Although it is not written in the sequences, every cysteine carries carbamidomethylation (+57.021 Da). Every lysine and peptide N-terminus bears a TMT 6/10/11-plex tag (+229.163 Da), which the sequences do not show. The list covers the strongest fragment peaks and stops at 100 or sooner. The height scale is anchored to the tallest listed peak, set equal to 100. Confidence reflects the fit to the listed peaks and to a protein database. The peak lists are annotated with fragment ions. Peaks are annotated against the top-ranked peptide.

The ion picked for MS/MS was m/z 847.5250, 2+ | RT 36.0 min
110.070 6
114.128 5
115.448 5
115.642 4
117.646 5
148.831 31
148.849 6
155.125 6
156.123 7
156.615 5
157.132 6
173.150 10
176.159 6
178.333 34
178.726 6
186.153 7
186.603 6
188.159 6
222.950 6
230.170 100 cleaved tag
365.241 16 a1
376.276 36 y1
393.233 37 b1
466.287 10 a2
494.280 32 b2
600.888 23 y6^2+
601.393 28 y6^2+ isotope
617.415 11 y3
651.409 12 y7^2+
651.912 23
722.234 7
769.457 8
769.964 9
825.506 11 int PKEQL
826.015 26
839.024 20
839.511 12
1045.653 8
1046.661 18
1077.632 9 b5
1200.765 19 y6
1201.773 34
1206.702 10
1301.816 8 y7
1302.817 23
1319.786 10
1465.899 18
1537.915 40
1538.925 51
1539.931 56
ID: YTPKEQLK
Match confidence: 90%
Molecular formula: C70[13C]12H135N14[15N]3O20
Precursor error: -1.7 ppm
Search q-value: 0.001

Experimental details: Biological source: Homo sapiens. Sample details: material: cultured cells. Digestion enzyme: trypsin. Instrument: Orbitrap Fusion Lumos; fragmentation: HCD.